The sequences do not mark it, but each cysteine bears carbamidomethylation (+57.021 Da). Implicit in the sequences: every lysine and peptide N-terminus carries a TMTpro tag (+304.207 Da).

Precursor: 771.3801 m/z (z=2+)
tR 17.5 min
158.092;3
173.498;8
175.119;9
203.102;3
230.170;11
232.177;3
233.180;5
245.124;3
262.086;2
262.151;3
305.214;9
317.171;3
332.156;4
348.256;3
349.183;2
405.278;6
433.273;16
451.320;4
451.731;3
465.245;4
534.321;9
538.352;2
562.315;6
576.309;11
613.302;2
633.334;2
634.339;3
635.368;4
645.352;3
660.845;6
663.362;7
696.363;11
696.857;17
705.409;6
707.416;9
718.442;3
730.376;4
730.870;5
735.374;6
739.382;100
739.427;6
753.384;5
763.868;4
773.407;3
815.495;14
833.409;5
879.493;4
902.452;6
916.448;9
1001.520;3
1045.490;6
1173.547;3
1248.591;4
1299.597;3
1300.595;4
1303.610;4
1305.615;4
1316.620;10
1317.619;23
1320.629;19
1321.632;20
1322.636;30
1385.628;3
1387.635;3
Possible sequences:
1. QEM[Oxidation]QEVQSSR - 90%
PTMs: oxidation on M3; Chemical formula: C55[13C]7H105N17[15N]2O24S; Theoretical neutral mass: 1540.7476 Da; Share of listed intensity explained: 42%; Bond coverage: 7 of 9; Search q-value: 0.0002; Taxon: Rattus norvegicus; Neutral mass: 1540.746 Da; Residues whose order the peaks leave open: Q4-E5, V6-Q7
Peak labels:
158.09	y1-NH3+
175.12	y1+
245.12	y2-NH3+
262.15	y2+
305.21	intact tag
332.16	y3-NH3+
349.18	y3+
405.28	a1+
433.27	b1+
534.32	a2+
562.32	b2+
576.31	y5+
645.35	b3-CH4SO+
739.38	p-CH4SO++
773.41	b4-CH4SO+
833.41	y7+
902.45	b5-CH4SO+
916.45	y8-CH4SO+
1001.52	b6-CH4SO+
1045.49	y9-CH4SO+

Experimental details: Material from Rattus norvegicus was analysed. Experimental condition: material: whole brain. The enzyme used for digestion was trypsin. The fragmentation method was HCD, and the measurements were made on Orbitrap Fusion.